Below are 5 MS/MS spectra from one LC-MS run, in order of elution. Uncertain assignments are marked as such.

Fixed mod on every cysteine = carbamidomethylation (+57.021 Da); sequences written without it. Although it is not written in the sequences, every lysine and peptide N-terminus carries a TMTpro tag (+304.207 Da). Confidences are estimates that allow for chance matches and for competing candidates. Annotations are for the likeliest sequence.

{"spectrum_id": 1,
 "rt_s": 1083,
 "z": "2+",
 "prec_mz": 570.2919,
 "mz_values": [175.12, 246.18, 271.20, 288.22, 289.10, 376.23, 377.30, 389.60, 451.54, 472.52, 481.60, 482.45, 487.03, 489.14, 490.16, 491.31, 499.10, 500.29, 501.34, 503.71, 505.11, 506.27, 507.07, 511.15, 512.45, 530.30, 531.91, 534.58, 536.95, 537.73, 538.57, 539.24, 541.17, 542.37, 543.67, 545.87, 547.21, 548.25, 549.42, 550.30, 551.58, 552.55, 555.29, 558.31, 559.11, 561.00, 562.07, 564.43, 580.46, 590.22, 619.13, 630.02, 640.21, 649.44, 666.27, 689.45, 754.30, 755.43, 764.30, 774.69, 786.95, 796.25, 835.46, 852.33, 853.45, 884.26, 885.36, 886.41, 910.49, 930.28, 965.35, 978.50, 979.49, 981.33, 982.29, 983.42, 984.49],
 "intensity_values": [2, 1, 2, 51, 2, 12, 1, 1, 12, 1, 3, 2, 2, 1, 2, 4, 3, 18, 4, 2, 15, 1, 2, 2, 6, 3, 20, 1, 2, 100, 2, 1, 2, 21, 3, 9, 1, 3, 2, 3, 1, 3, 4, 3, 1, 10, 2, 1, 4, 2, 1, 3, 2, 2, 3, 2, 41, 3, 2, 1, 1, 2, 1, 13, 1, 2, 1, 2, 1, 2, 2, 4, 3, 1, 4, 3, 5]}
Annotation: 288.22 is y_2+ +IR; 500.29 is y_4+ +PD; 764.30 is y_6+ +PS(+79.97); 376.23 is b_1+ +A; 640.21 is b_3+ +PS(+79.97); 852.33 is b_5+ +PD; 965.35 is b_6+ +I; 666.27 is y_6-H3PO4+; 542.37 is b_3-H3PO4+; 754.30 is b_5-H3PO4+; 561.00 is precursor-H2O++; 377.30 is b_1+ iso1; 501.34 is y_4+ iso1; 755.43 is b_5-H3PO4+ iso1; 853.45 is b_5+ iso1
Assignment: APS(+79.97)PDIR
Probability: 0.40
Other possibilities: none of these (0.60)

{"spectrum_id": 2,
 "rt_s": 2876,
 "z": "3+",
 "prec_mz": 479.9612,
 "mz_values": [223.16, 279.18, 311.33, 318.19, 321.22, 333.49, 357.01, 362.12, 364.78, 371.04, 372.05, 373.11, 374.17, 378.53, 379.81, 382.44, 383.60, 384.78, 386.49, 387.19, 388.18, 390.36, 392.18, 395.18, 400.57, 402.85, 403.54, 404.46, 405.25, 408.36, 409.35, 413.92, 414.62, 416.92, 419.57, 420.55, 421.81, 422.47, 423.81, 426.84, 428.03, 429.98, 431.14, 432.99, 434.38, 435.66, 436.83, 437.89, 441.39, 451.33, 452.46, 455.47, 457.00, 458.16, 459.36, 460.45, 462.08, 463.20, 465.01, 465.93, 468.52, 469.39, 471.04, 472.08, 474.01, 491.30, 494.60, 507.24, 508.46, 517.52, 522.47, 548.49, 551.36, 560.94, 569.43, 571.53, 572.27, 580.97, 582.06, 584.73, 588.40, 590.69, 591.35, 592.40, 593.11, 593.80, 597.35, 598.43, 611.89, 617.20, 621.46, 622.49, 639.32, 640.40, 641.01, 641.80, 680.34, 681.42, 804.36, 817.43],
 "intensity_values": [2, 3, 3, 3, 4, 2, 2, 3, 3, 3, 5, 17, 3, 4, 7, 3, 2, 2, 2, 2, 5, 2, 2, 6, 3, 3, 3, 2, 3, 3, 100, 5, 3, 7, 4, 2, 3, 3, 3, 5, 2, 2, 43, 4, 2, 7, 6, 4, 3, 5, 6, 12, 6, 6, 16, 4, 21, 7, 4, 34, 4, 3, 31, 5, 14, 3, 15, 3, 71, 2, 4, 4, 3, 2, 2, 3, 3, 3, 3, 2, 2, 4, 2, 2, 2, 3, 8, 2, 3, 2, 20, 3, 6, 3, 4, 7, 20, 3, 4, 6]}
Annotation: 451.33 is y_1+ +K; 508.46 is y_2+ +G; 621.46 is y_3+ +I; 551.36 is b_2+ +VF; 680.34 is b_3+ +E; 817.43 is b_4+ +H; 409.35 is b_4++; 465.93 is b_5++ +I; 494.60 is b_6++ +G; 474.01 is precursor-H2O+++; 622.49 is y_3+ iso1; 681.42 is b_3+ iso1
Assignment: VFEHIGK
Probability: 0.80
Other possibilities: none of these (0.20)

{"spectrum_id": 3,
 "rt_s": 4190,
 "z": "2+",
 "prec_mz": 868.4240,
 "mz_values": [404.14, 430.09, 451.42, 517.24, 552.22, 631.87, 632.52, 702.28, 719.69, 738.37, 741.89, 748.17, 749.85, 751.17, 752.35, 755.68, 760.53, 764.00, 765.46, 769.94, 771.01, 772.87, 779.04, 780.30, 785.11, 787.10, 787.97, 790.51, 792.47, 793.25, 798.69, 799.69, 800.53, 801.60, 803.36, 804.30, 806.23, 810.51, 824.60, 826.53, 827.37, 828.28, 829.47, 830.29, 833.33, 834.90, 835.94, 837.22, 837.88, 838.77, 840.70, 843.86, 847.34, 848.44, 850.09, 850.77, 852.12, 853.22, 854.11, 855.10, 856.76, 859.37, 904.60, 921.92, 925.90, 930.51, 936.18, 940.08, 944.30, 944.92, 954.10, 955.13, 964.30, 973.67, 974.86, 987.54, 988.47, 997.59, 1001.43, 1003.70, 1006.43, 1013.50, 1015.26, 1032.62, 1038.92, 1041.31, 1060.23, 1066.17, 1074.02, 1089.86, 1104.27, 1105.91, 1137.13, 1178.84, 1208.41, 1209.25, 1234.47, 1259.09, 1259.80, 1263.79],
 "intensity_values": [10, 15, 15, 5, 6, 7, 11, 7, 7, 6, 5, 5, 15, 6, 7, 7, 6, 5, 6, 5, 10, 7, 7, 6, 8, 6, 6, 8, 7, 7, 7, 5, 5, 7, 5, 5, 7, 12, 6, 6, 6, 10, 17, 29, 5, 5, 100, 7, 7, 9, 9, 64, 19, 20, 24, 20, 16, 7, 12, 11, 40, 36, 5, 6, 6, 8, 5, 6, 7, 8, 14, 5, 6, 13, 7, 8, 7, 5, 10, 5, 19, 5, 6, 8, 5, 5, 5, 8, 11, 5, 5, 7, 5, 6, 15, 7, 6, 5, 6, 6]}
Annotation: -
Assignment: unassigned

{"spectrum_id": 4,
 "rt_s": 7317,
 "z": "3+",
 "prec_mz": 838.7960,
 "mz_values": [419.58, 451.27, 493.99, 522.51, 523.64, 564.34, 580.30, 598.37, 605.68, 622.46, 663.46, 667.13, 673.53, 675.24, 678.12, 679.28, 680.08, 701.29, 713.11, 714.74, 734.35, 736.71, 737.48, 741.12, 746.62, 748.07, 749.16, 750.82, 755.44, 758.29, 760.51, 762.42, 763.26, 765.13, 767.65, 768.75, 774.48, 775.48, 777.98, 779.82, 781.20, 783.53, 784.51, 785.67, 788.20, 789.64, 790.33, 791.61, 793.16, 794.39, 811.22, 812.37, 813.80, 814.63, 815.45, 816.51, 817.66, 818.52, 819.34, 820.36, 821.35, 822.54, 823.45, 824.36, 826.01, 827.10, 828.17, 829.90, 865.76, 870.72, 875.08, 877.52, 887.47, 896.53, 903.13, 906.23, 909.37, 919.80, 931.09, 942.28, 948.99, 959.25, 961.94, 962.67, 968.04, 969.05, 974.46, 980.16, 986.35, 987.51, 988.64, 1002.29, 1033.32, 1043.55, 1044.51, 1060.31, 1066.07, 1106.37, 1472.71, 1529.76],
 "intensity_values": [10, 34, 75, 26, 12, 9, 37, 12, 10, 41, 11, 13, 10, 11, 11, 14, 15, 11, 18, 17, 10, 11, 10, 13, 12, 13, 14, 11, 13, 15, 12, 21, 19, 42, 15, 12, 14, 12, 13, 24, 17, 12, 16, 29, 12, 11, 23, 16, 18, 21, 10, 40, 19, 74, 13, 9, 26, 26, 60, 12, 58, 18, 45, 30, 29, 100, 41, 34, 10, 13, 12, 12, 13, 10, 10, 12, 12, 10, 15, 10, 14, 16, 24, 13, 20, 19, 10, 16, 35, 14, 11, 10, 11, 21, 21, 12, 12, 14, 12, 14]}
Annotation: 451.27 is y_1+ +K; 580.30 is y_2+ +E; 679.28 is y_3+ +V; 986.35 is y_6+ +PPL; 493.99 is y_6++; 1043.55 is y_7+ +G; 826.01 is y_12++; 622.46 is b_9++; 680.08 is b_10++ +D; 765.13 is b_12++ +LG; 968.04 is b_16++; 774.48 is y_4-H2O+; 987.51 is y_6+ iso1
Assignment: NTSGLSS(+79.97)LVDLGPPLVEK
Probability: 0.35
Other possibilities: NTSGLS(+79.97)SLVDLGPPLVEK (0.20); NTS(+79.97)GLSSLVDLGPPLVEK (0.05); none of these (0.40)
Too few site-determining ions to place the modification firmly.

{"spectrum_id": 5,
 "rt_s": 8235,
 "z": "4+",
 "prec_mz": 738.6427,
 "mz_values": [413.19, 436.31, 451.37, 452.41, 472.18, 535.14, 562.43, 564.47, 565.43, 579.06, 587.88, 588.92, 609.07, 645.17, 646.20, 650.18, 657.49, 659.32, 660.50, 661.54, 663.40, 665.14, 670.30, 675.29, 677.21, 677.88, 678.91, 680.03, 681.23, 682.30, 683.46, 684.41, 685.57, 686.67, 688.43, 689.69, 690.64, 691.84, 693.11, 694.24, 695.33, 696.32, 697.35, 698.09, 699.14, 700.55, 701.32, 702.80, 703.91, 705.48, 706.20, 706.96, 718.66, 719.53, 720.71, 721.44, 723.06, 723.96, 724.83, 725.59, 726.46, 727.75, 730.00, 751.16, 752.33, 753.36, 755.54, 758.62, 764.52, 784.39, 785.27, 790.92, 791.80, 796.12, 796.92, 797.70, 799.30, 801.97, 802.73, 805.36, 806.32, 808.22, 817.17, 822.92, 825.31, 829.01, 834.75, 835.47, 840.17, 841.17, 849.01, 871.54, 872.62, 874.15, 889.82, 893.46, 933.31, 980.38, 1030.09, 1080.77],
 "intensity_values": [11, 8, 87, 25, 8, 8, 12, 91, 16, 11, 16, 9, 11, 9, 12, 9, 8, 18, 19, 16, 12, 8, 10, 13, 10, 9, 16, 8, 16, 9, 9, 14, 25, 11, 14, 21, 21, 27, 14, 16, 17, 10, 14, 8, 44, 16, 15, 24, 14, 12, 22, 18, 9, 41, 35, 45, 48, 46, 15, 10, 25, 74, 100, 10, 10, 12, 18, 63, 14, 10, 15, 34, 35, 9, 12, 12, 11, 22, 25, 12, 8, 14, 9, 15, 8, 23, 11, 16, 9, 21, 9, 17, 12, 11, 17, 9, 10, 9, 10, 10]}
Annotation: -
Assignment: not identified

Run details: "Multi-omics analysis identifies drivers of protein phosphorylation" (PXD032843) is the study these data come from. The sample originates from Mus musculus. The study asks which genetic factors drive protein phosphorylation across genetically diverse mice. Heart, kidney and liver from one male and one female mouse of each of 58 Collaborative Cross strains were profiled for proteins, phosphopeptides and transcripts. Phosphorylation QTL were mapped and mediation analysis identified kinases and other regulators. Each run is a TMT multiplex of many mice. Urea lysis, reduction/alkylation, Lys-C/trypsin digestion, TMT16plex (heart, kidney) or TMT11plex (liver) labelling with pooled reference channel, Fe-NTA phosphopeptide enrichment; nanoLC on Orbitrap Eclipse/Lumos, SPS-MS3, FAIMS. Conditions of this sample: strain: Collaborative Cross strains (mixed in multiplex); material: kidney; treatment: fasted 6 hours; extract: Fe-NTA phosphopeptide enrichment; multiplexed samples: male and female mice of 58 Collaborative Cross strains plus pooled reference. Proteolysis: trypsin. Tandem mass spectra were obtained by CID. Fragment m/z values are accurate only to about 0.5.